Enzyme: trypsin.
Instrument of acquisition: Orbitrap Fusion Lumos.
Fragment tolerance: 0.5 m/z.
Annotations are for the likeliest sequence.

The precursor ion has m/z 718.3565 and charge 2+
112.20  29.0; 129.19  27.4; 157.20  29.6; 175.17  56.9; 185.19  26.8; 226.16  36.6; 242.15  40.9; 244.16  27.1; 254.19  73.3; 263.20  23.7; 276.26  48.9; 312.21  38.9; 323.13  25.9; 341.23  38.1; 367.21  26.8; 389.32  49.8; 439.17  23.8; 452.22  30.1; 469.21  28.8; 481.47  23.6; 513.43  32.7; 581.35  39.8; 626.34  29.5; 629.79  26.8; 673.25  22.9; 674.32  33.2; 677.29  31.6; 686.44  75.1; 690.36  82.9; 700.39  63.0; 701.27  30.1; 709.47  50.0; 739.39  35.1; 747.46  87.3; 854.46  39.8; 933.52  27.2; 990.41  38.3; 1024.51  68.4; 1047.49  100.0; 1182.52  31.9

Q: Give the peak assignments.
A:
m/z 175.17: y1 +R
m/z 276.26: y2 +T
m/z 690.36: y6
m/z 747.46: y7 +G
m/z 439.17: y8²⁺ +E
m/z 933.52: y9 +G
m/z 990.41: y10 +G
m/z 626.34: y13²⁺ +GM[+15.9949]G
m/z 185.19: b2 +IA
m/z 242.15: b3 +G
m/z 673.25: y6-NH3
m/z 157.20: a2 or y1-H2O
m/z 389.32: y3 or b4
m/z 1047.49: y11 or b12
m/z 709.47: precursor-H2O²⁺

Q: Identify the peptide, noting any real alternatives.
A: {"IAGM[+15.9949]GGGEGPGFLTR": "very high"}

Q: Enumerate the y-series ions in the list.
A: y1, y2, y6, y7, y8, y9, y10 and y13.

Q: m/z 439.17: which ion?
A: That's y8²⁺ at m/z 439.17, in other words the last 8 residues (EGPGFLTR), charge 2+.